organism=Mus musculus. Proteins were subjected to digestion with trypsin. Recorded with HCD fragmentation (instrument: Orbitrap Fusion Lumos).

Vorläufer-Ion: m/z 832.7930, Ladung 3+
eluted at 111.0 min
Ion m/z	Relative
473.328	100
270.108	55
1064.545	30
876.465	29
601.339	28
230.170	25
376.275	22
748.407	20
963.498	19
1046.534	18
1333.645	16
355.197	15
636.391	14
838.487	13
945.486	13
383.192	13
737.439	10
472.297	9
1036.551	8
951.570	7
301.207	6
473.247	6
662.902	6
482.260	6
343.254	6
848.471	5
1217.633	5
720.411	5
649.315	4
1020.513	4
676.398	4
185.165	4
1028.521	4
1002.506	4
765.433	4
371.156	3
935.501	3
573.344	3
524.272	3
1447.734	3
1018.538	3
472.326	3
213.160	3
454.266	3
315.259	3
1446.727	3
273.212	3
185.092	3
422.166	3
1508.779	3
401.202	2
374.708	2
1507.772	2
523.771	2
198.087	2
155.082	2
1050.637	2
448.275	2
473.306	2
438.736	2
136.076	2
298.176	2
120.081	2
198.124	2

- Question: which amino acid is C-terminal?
  Lysine [K].

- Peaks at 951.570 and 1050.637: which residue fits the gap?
  The difference is 99.067, which corresponds to valine (V), residue mass 99.068.

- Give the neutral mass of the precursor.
  Using (m/z − 1.00728) × 3, the mass is 2495.357 Da.

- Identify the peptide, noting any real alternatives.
  (tmt)-IEEFQSTPGDIVITTYPK(tmt)
How sure: 99%
Other contenders: none in contention

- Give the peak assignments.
  imm(F) = 120.081, imm(Y) = 136.076, int(PG) = 155.082, int(IV-CO) = 185.165, int(IV) = 213.160, tag ion = 230.170, int(PGD) = 270.108, a1+ = 315.259, b1+ = 343.254, int(TPGD) = 371.156, y1+ = 376.275, int(PGDI) = 383.192, b2+ = 472.297, y2+ = 473.328, int(PGDIV) = 482.260, a3+ = 573.344, b3+ = 601.339, y3+ = 636.391, y4-NH3+ = 720.411, y4+ = 737.439, b4+ = 748.407, y5+ = 838.487, a5+ = 848.471, b5+ = 876.465, a6+ = 935.501, b6-H2O+ = 945.486, y6+ = 951.570, b6+ = 963.498, a7+ = 1036.551, b7-H2O+ = 1046.534, y7+ = 1050.637, b7+ = 1064.545, b10+ = 1333.645, b11+ = 1446.727, b11+ M+1 = 1447.734

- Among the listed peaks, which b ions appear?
  b1, b2, b3, b4, b5, b6, b7, b10 and b11.

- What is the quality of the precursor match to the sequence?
  Since the calculated m/z is 832.7928, the error works out to +0.3 ppm.

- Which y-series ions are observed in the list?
  y1, y2, y3, y4, y5, y6 and y7.

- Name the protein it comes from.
  Sulfotransferase 1B1 (Sult1b1, Q9QWG7), residues 31 to 48.